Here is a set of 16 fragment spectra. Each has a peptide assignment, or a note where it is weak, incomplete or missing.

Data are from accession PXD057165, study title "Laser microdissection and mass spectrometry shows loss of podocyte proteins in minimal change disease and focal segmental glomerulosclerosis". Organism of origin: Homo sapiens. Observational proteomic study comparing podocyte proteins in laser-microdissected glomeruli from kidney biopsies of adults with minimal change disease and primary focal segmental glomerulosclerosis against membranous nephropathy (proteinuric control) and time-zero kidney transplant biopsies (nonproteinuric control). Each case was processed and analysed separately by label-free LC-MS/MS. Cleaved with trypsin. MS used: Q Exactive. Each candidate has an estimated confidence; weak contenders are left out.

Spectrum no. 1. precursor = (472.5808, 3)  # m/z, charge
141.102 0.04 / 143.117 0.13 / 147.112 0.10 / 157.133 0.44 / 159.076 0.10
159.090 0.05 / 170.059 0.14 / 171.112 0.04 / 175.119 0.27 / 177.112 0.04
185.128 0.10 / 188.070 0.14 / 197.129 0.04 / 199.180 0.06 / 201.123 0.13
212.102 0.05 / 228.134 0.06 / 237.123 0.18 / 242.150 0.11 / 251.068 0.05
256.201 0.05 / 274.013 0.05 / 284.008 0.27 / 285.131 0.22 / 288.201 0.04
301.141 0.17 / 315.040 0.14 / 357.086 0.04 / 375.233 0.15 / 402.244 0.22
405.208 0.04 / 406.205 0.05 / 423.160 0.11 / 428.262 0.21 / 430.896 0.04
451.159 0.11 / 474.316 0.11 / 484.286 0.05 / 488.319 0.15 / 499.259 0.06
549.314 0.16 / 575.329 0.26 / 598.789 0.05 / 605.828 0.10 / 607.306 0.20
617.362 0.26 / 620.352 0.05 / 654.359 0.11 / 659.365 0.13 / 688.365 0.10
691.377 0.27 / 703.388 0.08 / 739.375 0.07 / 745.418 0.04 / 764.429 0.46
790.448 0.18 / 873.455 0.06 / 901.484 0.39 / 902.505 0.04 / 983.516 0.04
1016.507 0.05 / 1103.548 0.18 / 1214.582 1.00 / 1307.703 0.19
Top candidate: ALQSN[Deamidated]HFELSLR - confident
Intensity explained: 43%
What each peak is: 157.133 a2, 175.119 y1, 185.128 b2, 201.123 int(LS), 242.150 int(LQ), 288.201 y2, 375.233 y3, 488.319 y4, 607.306 y10-H2O++, 617.362 y5, 764.429 y6, 901.484 y7, 1016.507 y8, 1103.548 y9, 1214.582 y10-NH3

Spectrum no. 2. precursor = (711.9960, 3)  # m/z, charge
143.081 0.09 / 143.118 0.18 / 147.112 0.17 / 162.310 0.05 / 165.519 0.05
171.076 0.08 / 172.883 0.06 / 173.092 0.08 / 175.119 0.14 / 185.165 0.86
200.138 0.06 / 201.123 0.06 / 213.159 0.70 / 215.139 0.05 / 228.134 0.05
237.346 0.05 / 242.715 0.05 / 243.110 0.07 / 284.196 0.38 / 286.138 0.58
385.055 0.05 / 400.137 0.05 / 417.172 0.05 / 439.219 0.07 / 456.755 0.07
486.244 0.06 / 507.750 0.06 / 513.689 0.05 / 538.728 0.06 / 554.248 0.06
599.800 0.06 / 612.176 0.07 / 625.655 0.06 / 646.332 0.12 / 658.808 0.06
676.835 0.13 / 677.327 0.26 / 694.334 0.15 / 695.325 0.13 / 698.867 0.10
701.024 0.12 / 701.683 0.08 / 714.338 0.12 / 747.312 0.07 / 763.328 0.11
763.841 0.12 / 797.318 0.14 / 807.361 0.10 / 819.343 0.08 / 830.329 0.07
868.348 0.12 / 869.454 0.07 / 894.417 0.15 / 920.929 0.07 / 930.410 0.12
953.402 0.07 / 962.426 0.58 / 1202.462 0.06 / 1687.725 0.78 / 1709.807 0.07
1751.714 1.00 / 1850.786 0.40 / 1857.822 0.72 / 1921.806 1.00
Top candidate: VLAVNQENEH[Carbamidomethyl]LM[Oxidation]EDYEK - leaning / VLAVNQENE[Carbamidomethyl]HLM[Oxidation]EDYEK - doubtful
What each peak is (top candidate): 147.112 y1, 185.165 a2, 213.159 b2, 243.110 int(NQ), 284.196 b3, 439.219 y3, 554.248 y4, 819.343 y12++, 830.329 y6, 1687.725 y13-CH4SO, 1751.714 y13, 1850.786 y14, 1857.822 y15-CH4SO, 1921.806 y15

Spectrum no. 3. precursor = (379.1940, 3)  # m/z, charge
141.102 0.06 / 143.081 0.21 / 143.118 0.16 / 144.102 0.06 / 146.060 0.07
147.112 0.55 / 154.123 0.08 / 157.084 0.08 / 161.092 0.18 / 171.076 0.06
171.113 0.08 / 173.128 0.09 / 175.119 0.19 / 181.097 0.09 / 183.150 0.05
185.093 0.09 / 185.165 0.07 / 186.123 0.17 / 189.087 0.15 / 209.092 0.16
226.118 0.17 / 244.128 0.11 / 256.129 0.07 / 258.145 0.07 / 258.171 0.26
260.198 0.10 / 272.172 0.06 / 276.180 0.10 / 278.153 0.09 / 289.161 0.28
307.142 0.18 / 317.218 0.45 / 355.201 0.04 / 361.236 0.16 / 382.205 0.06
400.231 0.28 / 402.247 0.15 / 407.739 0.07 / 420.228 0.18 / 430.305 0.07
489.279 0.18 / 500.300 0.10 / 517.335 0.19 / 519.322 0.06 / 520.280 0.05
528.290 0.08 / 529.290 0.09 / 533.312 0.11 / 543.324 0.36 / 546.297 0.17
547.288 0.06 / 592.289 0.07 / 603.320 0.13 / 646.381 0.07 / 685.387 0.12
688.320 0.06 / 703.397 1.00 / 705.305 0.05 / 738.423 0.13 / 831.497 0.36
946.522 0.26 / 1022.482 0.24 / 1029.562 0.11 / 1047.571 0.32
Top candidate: LGSN[Deamidated]DKEIMK - leaning
What each peak is: 143.118 a2, 147.112 y1, 171.113 b2, 258.145 b3, 278.153 y2, 382.205 y6++, 520.280 y4, 1022.482 y9

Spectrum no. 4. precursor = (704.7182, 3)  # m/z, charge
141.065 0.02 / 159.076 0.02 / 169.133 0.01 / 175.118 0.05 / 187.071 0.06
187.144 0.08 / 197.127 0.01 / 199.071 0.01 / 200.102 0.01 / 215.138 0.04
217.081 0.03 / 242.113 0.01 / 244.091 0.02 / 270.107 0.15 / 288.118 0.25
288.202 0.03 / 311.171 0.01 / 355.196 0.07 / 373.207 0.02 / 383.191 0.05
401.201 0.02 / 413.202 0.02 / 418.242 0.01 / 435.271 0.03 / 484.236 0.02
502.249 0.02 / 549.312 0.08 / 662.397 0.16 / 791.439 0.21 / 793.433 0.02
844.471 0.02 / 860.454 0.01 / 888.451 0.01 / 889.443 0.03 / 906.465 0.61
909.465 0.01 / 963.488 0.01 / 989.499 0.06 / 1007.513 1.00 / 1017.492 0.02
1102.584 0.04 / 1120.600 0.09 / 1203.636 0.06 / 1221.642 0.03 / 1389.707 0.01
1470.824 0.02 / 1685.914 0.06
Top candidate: VSLGEGRPPVLTASRQGVTST - tentative
What each peak is: 141.065 int(AS-H2O), 159.076 int(AS), 169.133 int(PV-CO), 187.071 int(GE), 187.144 int(LT-CO), 197.127 int(PV), 215.138 int(LT), 244.091 int(GEG), 373.207 int(LTAS), 844.471 b17-H2O++, 888.451 y9-H2O, 889.443 y9-NH3, 906.465 y9, 989.499 y10-H2O, 1007.513 y10, 1102.584 y11-H2O, 1120.600 y11

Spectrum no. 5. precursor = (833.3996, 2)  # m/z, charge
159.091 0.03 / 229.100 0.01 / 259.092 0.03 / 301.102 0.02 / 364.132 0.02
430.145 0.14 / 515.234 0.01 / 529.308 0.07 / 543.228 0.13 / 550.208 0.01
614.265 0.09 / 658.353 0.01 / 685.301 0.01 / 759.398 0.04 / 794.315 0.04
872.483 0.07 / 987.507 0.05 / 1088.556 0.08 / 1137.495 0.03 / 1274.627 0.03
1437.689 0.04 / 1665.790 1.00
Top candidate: none found

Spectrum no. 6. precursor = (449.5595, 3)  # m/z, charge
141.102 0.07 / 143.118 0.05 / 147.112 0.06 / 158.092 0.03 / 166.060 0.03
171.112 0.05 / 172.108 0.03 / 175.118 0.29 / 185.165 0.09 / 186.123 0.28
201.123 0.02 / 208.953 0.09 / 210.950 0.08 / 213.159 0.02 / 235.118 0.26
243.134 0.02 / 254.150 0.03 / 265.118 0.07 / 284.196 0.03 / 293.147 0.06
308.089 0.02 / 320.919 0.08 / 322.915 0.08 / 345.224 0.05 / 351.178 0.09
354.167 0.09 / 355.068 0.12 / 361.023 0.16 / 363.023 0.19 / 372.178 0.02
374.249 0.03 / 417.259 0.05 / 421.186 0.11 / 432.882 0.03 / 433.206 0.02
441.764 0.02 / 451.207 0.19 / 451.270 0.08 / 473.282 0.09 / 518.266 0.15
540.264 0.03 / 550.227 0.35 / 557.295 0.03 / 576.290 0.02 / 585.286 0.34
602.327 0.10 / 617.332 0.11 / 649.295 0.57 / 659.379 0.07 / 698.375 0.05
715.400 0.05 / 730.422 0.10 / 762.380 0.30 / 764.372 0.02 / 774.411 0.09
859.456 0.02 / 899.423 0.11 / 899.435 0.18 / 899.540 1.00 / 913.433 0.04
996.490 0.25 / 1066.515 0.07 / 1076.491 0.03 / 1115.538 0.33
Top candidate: [Carbamidomethyl]-GVHPHIVEMDR - tentative / GVH[Carbamidomethyl]PHIVEMDR - doubtful
What each peak is (top candidate): 158.092 y1-NH3, 175.118 y1, 185.165 int(IV-CO), 186.123 a2, 213.159 int(IV), 235.118 int(HP), 293.147 b5++, 351.178 b3, 372.178 int(HPH), 421.186 y3, 550.227 y4, 557.295 a5, 585.286 b5, 649.295 y5, 698.375 b6, 762.380 y6, 899.435 y7, 996.490 y8, 1115.538 y9-H2O

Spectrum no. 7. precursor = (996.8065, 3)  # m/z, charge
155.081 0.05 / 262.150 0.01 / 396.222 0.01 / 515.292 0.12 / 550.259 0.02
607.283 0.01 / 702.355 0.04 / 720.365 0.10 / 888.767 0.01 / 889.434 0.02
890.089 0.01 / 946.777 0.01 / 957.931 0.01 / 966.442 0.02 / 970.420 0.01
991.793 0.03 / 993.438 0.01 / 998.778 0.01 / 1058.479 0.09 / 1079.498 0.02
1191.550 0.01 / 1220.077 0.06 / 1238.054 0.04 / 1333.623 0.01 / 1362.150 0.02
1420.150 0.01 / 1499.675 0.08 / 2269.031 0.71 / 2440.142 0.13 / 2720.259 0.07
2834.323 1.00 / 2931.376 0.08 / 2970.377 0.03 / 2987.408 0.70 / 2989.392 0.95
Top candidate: GPP[Oxidation]GPQGLP[Oxidation]GLAGTAGEP[Oxidation]GRDGNP[Oxidation]GSDGLP[Oxidation]GR - doubtful
What each peak is: 155.081 b2, 396.222 int(PQGL), 515.292 y5, 550.259 b6, 607.283 b7, 702.355 b8-H2O, 720.365 b8, 957.931 y20++, 993.438 y21++, 1058.479 y11, 1191.550 y25++, 1220.077 y26++, 1499.675 y15, 2269.031 y24, 2834.323 y30, 2931.376 y31

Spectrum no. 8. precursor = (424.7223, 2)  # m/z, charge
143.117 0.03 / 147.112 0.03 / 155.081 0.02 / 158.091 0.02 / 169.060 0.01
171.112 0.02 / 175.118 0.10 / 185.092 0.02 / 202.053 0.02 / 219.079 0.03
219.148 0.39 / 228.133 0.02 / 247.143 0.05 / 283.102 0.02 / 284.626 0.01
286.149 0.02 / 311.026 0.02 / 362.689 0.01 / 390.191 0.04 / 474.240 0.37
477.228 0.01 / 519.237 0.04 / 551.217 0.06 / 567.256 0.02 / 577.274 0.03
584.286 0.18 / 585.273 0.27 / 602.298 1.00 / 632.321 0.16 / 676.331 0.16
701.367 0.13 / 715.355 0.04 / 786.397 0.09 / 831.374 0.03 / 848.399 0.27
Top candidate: FVQGNQR - confident
Intensity explained: 64%
What each peak is: 158.091 y1-NH3, 175.118 y1, 219.148 a2, 228.133 int(VQ), 247.143 b2, 286.149 y2-NH3, 474.240 y4, 585.273 y5-NH3, 602.298 y5, 701.367 y6

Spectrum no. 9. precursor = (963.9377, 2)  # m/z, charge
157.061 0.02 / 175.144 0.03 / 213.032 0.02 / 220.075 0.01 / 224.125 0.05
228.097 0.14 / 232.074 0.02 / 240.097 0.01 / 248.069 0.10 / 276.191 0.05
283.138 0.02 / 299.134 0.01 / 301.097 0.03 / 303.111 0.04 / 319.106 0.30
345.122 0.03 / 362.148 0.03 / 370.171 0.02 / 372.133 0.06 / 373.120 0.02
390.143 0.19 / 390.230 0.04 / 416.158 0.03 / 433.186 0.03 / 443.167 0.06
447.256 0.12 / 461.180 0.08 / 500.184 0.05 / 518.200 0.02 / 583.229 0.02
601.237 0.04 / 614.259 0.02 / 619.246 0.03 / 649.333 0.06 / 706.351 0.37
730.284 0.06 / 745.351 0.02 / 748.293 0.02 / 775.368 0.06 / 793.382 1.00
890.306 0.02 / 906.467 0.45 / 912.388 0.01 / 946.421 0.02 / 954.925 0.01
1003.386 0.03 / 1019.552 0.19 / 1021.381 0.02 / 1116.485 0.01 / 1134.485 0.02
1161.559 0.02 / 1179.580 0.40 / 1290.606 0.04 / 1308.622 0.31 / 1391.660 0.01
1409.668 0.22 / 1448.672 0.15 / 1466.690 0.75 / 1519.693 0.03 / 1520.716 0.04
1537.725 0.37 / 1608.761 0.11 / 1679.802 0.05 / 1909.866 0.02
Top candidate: M[Oxidation]GNAQERPSETIDRER, carrying a sodium ion in place of a proton (+21.982 Da) at an undetermined site - tentative
What each peak is: 301.097 b3-H2O, 319.106 b3, 362.148 a4, 372.133 b4-H2O, 373.120 b4-NH3, 390.143 b4, 518.200 b5, 793.382 y6-H2O, 954.925 parent-H2O++, 1391.660 y11-H2O, 1409.668 y11, 1537.725 y12, 1608.761 y13

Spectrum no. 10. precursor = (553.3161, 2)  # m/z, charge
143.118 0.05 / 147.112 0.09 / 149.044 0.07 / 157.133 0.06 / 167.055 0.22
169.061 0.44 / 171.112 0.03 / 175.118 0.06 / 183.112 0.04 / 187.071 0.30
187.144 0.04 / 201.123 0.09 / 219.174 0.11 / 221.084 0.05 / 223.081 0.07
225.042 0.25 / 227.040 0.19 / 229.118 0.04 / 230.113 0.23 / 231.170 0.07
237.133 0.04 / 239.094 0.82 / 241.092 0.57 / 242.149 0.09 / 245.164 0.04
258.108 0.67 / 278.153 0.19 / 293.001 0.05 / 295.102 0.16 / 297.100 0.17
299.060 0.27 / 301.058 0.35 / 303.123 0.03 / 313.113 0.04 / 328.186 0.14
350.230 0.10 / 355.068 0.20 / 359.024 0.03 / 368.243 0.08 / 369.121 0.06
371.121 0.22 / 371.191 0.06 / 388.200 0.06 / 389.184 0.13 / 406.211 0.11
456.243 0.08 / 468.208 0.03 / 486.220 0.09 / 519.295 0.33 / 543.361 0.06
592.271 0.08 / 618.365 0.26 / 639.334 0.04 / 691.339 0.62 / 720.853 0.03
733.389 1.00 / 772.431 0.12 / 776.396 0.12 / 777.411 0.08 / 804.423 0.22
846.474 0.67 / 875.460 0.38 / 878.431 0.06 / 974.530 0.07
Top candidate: HVPEEVLAVL - fairly confident
Intensity explained: 13%
What each peak is: 231.170 y2, 237.133 b2, 592.271 b5, 691.339 b6, 804.423 b7, 875.460 b8, 974.530 b9

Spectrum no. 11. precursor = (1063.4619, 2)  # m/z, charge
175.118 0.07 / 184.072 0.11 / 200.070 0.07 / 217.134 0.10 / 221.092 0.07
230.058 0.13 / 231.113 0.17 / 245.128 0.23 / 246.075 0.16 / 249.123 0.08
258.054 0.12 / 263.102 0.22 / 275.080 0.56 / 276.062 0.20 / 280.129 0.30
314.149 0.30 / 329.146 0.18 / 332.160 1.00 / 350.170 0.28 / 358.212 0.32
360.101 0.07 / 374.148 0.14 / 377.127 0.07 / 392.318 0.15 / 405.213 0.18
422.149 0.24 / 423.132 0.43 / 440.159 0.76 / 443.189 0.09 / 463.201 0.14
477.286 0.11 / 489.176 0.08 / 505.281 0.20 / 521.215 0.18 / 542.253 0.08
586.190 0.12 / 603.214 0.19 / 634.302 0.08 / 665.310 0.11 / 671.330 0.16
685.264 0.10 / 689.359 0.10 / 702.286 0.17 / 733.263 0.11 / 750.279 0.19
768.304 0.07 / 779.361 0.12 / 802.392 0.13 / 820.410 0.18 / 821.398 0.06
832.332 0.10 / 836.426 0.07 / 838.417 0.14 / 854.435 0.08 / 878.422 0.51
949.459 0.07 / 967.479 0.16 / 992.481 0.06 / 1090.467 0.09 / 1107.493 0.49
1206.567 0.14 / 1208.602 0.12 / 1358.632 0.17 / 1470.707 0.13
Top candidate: FTTMPFLFC[Carbamidomethyl]NVNDVC[Carbamidomethyl]NF - fairly confident
Intensity explained: 49%
What each peak is: 231.113 b2-H2O, 249.123 b2, 263.102 y2-NH3, 280.129 y2, 329.146 int(VND), 332.160 b3-H2O, 350.170 b3, 358.212 int(PFL), 374.148 int(C[Carbamidomethyl]NV), 422.149 y3-H2O, 423.132 y3-NH3, 440.159 y3, 443.189 int(NVND), 463.201 b4-H2O, 489.176 int(NDVC[Carbamidomethyl]), 505.281 int(PFLF), 521.215 y4-H2O, 665.310 int(PFLFC[Carbamidomethyl]), 750.279 y6-H2O, 768.304 y6, 820.410 b7-H2O, 838.417 b7, 967.479 b8-H2O, 1358.632 b11

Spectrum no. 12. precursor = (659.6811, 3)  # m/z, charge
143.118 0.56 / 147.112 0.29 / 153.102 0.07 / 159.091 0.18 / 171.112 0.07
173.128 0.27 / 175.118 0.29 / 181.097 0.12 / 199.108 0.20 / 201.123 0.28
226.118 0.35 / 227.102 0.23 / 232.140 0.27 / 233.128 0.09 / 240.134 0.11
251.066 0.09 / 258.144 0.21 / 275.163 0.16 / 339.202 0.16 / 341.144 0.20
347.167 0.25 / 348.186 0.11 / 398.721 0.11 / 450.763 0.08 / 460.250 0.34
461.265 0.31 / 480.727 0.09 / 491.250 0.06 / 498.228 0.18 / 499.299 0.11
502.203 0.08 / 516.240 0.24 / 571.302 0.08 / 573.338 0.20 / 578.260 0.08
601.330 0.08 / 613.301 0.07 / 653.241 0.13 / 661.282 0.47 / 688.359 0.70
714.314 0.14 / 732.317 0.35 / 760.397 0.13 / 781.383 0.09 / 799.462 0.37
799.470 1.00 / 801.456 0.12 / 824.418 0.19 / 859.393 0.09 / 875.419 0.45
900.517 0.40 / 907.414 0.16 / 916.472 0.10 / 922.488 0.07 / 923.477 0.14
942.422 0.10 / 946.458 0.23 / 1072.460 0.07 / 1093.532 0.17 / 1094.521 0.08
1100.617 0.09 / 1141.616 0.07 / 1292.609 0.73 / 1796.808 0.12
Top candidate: [Carbamidomethyl]-LSGSNPYTTVTPQIINSK - leaning
What each peak is: 143.118 a1, 147.112 y1, 171.112 b1, 240.134 b2-H2O, 258.144 b2, 339.202 int(PQI), 348.186 y3, 450.763 y8++, 461.265 y4, 498.228 b5-H2O, 516.240 b5, 613.301 b6, 799.470 y7, 859.393 b8-H2O, 900.517 y8, 1100.617 y10

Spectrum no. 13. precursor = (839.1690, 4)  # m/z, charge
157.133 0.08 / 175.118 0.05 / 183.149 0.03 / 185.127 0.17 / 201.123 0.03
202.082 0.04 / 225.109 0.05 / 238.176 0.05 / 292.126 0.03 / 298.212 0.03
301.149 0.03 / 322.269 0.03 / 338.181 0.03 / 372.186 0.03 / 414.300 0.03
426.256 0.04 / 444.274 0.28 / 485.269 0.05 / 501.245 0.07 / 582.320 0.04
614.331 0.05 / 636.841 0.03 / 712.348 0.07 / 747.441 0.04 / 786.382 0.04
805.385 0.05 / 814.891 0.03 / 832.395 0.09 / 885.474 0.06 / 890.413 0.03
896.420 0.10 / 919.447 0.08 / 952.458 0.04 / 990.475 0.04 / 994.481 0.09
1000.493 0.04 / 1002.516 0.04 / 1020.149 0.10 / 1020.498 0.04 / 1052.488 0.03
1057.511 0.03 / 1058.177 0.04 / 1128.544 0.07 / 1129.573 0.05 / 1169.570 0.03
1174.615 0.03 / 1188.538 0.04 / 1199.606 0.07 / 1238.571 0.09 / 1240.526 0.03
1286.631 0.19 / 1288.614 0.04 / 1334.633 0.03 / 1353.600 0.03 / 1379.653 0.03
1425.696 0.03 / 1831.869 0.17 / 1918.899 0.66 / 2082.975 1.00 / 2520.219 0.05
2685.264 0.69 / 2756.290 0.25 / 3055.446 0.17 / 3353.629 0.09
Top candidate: unknown

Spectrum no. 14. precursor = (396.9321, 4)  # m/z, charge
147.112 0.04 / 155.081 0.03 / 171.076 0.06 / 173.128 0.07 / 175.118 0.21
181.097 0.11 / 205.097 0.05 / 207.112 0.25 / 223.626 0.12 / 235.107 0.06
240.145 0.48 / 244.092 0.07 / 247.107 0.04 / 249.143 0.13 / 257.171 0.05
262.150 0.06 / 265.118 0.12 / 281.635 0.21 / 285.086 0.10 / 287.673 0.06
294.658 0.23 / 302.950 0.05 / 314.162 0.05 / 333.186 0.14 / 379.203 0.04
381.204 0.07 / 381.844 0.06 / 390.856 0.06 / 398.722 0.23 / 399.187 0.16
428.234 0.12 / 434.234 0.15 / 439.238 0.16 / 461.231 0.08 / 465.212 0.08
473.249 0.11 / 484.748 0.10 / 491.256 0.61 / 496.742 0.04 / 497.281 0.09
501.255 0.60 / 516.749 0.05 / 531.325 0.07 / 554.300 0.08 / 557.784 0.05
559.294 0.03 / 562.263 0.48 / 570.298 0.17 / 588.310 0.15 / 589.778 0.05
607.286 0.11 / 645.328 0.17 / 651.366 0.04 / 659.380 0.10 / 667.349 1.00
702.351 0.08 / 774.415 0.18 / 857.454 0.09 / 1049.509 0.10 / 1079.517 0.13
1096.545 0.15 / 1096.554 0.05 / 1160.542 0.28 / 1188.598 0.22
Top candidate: DQYEQM[Oxidation]AEKN[Deamidated]RR - fairly confident
Intensity explained: 16%
What each peak is: 175.118 y1, 223.626 y3++, 244.092 b2, 287.673 y4++, 379.203 y6-NH3++, 428.234 y3-H2O, 461.231 y7++, 516.749 y8-NH3++, 557.784 y9-CH4SO++, 589.778 y9++, 774.415 y6, 857.454 y7-CH4SO, 1049.509 y8, 1160.542 y9-H2O

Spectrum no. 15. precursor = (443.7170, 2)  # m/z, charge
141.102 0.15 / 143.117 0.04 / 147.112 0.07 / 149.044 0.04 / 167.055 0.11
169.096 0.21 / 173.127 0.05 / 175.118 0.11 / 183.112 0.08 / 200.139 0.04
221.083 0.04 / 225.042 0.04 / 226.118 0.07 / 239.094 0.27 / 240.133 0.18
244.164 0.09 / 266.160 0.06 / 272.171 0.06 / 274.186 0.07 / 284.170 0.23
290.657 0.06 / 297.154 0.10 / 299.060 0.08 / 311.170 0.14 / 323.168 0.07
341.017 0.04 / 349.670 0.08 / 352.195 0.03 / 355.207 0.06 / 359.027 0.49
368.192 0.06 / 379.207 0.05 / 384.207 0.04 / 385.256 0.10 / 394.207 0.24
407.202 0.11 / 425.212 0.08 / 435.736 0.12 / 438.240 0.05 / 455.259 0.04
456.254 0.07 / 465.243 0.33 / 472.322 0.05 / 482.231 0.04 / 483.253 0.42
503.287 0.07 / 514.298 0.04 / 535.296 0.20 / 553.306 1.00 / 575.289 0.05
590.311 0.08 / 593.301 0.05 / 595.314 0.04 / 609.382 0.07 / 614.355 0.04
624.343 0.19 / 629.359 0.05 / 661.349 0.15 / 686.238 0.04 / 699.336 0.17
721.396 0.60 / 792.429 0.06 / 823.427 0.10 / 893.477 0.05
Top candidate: ENEEIPR - tentative
What each peak is: 175.118 y1, 272.171 y2, 385.256 y3, 514.298 y4

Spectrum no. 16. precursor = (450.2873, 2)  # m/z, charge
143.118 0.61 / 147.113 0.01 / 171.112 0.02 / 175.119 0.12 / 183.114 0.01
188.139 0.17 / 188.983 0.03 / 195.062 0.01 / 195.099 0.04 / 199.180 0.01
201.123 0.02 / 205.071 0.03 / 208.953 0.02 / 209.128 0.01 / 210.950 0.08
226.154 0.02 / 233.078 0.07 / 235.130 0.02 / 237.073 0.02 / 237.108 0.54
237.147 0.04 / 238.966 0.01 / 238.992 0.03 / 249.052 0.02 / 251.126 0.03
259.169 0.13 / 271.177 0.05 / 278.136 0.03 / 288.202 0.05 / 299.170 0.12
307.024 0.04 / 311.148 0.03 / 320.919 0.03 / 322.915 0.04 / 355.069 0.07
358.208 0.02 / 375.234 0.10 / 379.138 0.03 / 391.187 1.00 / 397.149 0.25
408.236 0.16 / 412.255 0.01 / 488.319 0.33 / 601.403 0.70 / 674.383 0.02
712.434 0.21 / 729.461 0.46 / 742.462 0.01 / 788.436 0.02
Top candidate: [Carbamidomethyl]-LQILSLR - fairly confident
Intensity explained: 48%
What each peak is: 143.118 a1, 171.112 b1, 175.119 y1, 183.114 int(LS-H2O), 201.123 int(LS), 271.177 a2, 288.202 y2, 299.170 b2, 358.208 y3-NH3, 375.234 y3, 412.255 b3, 488.319 y4, 601.403 y5, 712.434 y6-NH3, 729.461 y6